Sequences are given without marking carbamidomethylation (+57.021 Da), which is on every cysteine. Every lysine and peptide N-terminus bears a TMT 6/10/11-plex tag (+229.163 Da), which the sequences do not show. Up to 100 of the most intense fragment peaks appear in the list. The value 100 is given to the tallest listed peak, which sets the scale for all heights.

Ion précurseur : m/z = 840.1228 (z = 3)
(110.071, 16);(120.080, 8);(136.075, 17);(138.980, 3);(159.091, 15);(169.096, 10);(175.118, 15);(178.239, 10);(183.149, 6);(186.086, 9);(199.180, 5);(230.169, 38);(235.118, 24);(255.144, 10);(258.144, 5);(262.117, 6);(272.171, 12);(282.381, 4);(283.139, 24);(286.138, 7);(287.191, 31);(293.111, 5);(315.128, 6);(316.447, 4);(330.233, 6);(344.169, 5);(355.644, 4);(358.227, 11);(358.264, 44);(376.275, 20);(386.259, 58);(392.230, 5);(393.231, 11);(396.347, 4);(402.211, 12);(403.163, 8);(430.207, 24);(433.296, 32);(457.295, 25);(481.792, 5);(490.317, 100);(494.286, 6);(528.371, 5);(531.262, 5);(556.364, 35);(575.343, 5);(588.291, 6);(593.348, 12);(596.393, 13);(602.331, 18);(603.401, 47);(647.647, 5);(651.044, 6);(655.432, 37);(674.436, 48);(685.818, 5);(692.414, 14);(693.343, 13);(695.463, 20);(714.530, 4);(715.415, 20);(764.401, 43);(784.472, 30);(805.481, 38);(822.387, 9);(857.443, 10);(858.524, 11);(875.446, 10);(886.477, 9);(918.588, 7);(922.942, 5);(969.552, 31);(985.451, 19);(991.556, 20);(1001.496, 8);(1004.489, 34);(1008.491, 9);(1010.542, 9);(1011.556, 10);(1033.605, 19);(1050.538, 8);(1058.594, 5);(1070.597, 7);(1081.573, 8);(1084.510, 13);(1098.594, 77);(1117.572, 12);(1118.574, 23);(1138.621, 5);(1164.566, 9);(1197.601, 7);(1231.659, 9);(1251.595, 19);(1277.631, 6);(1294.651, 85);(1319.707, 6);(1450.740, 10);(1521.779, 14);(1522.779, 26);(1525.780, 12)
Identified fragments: 490.317 y3, 1098.594 b8, 674.436 y5, 603.401 y4, 358.264 y1-18, 230.169 intact tag, 805.481 y6, 655.432 b4, 556.364 b3, 433.296 y2, 969.552 b7, 784.472 b5, 457.295 b2, 283.139 int PAN, 430.207 int PANF, 991.556 y7, 376.275 y1, 159.091 immonium W, 358.227 b1, 1081.573 b8-17, 120.080 immonium F, 1070.597 a8, 286.138 int VEG, 330.233 a1, 315.128 int EGQ, 528.371 a3, 1138.621 y8
Matches:
1. QVVVEGQEPANFWMALGGK: high, 99%
Modified residues: only the fixed ones
Molecular formula: C109[13C]8H182N26[15N]2O31S
Calculated monoisotopic mass: 2517.3456 Da
Mass error: +0.4 ppm
Cleavages seen: 15 of 18
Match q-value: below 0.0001
Protein: Villin-1 (VIL1, A0ABI7YPH3)
Location: 583-601
Order not fixed by the main ion series: G6-Q7, P9-N11

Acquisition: Species sampled: Felis catus. Recorded for this sample: material: kidney cortex. Cleaved with trypsin. Spectra were acquired on Orbitrap Fusion Lumos.